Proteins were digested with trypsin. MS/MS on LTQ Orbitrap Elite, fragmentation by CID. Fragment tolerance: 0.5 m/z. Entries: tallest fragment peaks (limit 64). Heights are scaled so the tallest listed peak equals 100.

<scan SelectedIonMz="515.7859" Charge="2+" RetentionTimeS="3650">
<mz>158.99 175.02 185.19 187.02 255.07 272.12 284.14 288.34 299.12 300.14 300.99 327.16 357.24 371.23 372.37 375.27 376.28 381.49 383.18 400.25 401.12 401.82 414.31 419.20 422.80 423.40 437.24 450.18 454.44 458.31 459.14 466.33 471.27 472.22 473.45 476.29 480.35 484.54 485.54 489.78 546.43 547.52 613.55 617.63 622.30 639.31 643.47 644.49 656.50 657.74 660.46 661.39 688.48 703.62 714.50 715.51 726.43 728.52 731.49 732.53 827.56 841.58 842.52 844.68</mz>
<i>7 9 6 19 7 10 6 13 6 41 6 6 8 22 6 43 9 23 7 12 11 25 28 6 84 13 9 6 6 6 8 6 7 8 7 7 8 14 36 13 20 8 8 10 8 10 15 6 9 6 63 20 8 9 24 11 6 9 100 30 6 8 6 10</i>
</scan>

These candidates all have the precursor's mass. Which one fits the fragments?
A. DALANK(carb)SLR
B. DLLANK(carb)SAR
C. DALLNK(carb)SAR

A: DALANK(carb)SLR. Counting the matched b and y ions gives 14 for A, 3 for B and 7 for C.

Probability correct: 90%
Marked peaks:
- 731.49: y6+
- 422.80: y7++
- 660.46: y5+
- 375.27: y3+
- 300.14: b3+
- 732.53: y6+ isotope
- 714.50: y6-NH3+
- 371.23: b4+
- 661.39: y5+ isotope
- 546.43: y4+
- 187.02: b2+
- 288.34: y2+
- 715.51: y6-NH3+ isotope
- 844.68: y7+
- 639.31: b6-NH3+
- 376.28: y3+ isotope
- 656.50: b6+
- 547.52: y4+ isotope
- 372.37: b4+ isotope
- 827.56: y7-NH3+
- 458.31: y8++
- 726.43: b7-NH3+